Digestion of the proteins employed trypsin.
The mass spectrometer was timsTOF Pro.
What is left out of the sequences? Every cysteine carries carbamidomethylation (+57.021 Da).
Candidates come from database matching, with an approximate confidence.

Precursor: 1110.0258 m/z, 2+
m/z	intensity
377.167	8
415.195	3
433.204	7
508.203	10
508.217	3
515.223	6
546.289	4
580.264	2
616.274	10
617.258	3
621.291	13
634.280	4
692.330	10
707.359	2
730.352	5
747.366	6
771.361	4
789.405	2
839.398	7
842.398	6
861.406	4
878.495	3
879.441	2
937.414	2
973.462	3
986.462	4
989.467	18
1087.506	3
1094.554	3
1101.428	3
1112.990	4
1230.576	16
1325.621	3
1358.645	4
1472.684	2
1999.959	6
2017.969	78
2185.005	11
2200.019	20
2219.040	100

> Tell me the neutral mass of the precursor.
Neutral mass: 2218.037 Da; formula: (m/z − 1.00728) × 2.

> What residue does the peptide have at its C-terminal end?
Lysine [K].

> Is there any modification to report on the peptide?
Negative.

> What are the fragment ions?
377.17 y3 +DDK | 508.20 y4 +M | 621.29 y5 +L | 692.33 y6 +A | 839.40 y7 +F | 986.46 y8 +F | 1230.58 y10 +PF | 1358.65 y11 +Q | 1472.68 y12 +N | 2017.97 y17 | 634.28 b6 | 747.37 b7 +L | 861.41 b8 +N | 989.47 b9 +Q | 1999.96 y17-H2O | 515.22 b5-H2O | 616.27 b6-H2O | 617.26 b6-NH3 | 2219.04 prec | 433.20 internal PSFT | 546.29 internal PSFTL

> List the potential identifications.
SNPSFTLNQPFFFALMDDK
P(correct): 0.99
Competing matches: none in contention

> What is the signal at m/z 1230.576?
The m/z 1230.576 peak is y10, meaning the last 10 residues (PFFFALMDDK), charge 1+.

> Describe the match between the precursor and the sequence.
Calc. m/z 1110.0275, error -1.6 ppm.

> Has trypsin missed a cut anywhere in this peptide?
There are none.